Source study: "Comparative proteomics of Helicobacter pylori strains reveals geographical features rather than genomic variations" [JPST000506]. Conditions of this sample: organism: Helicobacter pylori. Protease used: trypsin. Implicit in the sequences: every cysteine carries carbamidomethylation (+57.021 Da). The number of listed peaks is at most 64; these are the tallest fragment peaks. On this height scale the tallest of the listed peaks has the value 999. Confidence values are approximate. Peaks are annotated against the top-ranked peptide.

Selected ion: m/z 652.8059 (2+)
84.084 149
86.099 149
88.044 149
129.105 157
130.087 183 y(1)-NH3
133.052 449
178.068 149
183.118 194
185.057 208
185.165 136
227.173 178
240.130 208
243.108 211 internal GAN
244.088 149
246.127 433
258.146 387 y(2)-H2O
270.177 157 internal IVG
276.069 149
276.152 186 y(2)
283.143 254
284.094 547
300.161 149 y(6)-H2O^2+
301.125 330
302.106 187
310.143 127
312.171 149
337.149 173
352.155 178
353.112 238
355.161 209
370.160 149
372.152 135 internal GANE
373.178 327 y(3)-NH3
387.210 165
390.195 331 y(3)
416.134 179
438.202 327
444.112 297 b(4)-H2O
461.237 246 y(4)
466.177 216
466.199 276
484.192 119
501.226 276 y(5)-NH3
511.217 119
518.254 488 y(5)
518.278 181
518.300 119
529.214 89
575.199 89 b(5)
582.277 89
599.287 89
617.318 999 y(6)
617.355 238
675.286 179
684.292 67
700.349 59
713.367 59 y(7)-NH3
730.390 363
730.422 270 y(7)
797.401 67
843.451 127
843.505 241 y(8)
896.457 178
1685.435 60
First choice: EGDCLIVGANEK (firm, 99%)
Modifications: only the fixed ones; Chemical formula: C53H89N15O21S; Explained intensity: 37%; Cleavages seen: 7 of 11; Protein: Proline--tRNA ligase (proS, Q9ZMJ6); Organism: Helicobacter pylori